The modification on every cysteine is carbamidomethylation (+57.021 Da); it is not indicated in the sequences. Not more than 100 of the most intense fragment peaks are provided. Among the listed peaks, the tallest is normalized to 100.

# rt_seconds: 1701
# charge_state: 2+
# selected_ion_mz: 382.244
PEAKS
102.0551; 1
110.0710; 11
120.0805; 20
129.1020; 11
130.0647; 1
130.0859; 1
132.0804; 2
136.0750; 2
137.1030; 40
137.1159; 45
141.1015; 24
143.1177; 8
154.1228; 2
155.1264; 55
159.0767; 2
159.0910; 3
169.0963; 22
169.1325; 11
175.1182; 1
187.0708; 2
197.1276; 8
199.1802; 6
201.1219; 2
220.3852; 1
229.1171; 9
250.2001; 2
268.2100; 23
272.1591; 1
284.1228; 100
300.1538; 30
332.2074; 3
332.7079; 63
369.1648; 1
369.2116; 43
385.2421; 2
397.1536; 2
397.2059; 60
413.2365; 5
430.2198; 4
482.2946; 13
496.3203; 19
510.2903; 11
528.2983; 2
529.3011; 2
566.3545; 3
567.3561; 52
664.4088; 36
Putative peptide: VPADLLK[+8.0142] (confidence 99%)
Monoisotopic mass: 762.4731 Da
Bonds covered: 5 of 6
Observed mass: 762.473 Da
Order not shown by the fragments: D4-L5
Peaks accounted for: 284.1228 = int(PAD), 332.7079 = y6++, 397.2059 = int(PADL), 155.1264 = y1+, 567.3561 = y5+, 137.1159 = y1-H2O+, 664.4088 = y6+, 300.1538 = int(ADL), 268.2100 = y2+, 496.3203 = y4+, 510.2903 = int(PADLL), 169.1325 = a2+, 197.1276 = b2+, 413.2365 = int(ADLL), 250.2001 = y2-H2O+

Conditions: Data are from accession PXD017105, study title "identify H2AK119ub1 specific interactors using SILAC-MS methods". Sampled organism(s): Homo sapiens. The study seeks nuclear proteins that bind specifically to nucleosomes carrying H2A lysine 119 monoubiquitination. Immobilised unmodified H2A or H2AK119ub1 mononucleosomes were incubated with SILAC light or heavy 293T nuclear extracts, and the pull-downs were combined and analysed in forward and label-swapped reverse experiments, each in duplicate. Conditions of this sample: strain: HEK293T; material: nuclear extract pull-down; extract: mononucleosome pull-down, in-gel digest; bait: H2AK119ub1 mononucleosome and unmodified H2A mononucleosome mixed. Digestion of the proteins employed trypsin. Fragmentation was carried out by HCD, with Q Exactive as the instrument.